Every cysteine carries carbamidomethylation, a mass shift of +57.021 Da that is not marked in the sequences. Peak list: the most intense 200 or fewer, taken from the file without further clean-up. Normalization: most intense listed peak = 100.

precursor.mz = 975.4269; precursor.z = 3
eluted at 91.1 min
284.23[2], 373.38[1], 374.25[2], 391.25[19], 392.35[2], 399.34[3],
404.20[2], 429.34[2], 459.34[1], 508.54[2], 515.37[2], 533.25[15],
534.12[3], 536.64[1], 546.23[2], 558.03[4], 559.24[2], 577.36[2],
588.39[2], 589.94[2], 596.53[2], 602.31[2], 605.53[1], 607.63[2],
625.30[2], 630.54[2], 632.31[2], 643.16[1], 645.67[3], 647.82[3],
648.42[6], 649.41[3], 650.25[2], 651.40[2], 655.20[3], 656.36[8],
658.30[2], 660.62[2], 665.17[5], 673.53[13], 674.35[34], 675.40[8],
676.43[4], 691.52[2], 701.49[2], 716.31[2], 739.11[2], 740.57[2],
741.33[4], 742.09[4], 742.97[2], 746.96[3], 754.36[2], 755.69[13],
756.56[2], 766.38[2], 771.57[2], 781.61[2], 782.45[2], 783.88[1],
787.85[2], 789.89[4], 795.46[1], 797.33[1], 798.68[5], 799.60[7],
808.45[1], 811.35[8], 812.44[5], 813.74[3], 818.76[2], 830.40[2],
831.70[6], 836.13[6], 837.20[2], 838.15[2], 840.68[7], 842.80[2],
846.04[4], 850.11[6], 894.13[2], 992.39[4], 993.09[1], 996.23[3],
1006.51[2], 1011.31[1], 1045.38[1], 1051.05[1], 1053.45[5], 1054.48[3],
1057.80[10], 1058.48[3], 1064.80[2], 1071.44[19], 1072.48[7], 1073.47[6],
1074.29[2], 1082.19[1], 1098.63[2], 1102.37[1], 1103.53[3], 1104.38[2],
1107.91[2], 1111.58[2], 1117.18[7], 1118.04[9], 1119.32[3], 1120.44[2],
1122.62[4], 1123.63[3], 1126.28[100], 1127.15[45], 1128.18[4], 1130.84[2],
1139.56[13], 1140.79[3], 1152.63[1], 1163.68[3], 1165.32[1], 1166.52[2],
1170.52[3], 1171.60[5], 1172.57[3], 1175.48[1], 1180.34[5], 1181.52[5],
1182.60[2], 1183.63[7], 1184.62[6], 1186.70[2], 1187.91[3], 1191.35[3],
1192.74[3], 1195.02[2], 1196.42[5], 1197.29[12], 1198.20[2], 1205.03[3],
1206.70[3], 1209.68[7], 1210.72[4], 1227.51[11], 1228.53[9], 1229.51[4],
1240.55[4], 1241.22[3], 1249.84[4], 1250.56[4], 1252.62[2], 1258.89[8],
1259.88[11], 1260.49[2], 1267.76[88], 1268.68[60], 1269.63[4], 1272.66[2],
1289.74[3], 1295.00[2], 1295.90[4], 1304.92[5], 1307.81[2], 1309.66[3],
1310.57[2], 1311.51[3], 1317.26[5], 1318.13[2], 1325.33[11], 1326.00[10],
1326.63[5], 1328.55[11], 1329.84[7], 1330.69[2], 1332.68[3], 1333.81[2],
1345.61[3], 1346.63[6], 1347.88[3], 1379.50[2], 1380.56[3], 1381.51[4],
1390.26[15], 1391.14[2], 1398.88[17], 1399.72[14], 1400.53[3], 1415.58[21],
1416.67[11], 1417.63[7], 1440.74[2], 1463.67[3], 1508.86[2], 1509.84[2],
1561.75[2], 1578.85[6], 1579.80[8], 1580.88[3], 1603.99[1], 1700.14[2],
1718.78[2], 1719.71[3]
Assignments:
533.25 y5
811.35 y7 +YD
1071.44 y9 +EM
1170.52 y10 +V
1227.51 y11 +G
1328.55 y12 +T
1415.58 y13 +S
1126.28 y20++
1183.63 y21++ +D
1267.76 y23++ +PA
1325.33 y24++ +D
1398.88 y25++ +F
391.25 b3 +KFD
674.35 b6 +PAD
1122.62 b10
1346.63 b12 +SH
755.69 b13++ +Y
1057.80 b19++
1053.45 y9-H2O
1311.51 y12-NH3
392.35 b3 M+1
534.12 y5 M+1
675.40 b6 M+1
812.44 y7 M+1
1072.48 y9 M+1
1123.63 b10 M+1
1228.53 y11 M+1
1416.67 y13 M+1
Interpretation: KFDPADPYSTSHYSTGVEMYDSQGNK
ID confidence: 99%
Modified residues: none
Elemental formula: C127H182N32O46S
Calculated mass: 2923.2607 Da
Intensity explained: 40%
Bonds covered: 14 of 25
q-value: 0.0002
Precursor neutral mass: 2923.259 Da

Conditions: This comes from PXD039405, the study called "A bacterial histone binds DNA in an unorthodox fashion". The digesting enzyme was trypsin. The fragments were produced by CID. Fragment m/z values are accurate only to about 0.5.